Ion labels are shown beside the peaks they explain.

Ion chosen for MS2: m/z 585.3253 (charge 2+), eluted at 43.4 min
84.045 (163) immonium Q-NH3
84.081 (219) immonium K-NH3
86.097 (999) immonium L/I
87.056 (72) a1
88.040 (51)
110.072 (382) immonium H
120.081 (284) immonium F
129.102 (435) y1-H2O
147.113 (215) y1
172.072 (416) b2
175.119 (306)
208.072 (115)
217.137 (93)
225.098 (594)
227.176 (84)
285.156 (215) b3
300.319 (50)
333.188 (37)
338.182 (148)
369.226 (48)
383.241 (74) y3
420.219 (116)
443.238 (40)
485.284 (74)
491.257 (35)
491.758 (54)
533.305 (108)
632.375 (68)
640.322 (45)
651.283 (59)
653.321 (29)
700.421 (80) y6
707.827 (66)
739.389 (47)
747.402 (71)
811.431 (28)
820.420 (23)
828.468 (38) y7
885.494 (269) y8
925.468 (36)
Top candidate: NGLGQLGFHVK (very high, 99%)
Mods: none
Molecular formula: C53H84N16O14
Calculated monoisotopic mass: 1168.6353 Da
Mass error: +0.6 ppm
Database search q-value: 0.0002
Taxon: Mus musculus
Order not shown by the fragments: N1-G2, L6-F8, H9-V10

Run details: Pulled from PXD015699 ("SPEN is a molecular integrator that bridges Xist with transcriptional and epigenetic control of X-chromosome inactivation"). Sample from Mus musculus. The sample: material: nuclear extract; extract: GFP-trap immunoprecipitate. Digestion protease: trypsin. Fragment spectra were generated by HCD and measured on Q Exactive HF-X.